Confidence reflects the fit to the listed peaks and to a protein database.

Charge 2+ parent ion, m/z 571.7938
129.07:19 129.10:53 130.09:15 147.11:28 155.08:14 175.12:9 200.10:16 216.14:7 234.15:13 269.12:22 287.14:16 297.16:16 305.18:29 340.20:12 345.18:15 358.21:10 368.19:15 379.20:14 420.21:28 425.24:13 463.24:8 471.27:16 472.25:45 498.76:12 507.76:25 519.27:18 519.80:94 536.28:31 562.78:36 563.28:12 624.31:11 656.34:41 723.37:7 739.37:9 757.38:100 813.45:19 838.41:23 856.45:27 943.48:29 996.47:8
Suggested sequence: AGASVTHVDASK (confidence 0.99)
Error: +0.3 ppm
Bonds covered: 11 of 11
Precursor neutral mass: 1141.573 Da
Order not fixed by the main ion series: none
Peaks accounted for: b2 129.07, y1-H2O 129.10, y1-NH3 130.09, y1 147.11, b3 200.10, y2-H2O 216.14, y2 234.15, b4-H2O 269.12, b4 287.14, y3 305.18, b5-H2O 368.19, y7(2+) 379.20, y4 420.21, y9-H2O(2+) 463.24, y9(2+) 472.25, y10-H2O(2+) 498.76, y10(2+) 507.76, y5 519.27, y11(2+) 536.28, prec-H2O(2+) 562.78, prec-NH3(2+) 563.28, b7 624.31, y6 656.34, b8 723.37, y7-H2O 739.37, y7 757.38, b9 838.41, y8 856.45, y9 943.48, b11 996.47

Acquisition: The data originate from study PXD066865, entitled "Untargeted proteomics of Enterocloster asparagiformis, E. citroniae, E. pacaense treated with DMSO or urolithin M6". Sample details: material: cell lysate; treatment: vehicle (DMSO); time: 4 h. The digest was prepared with trypsin. The peptides were measured on Orbitrap Fusion.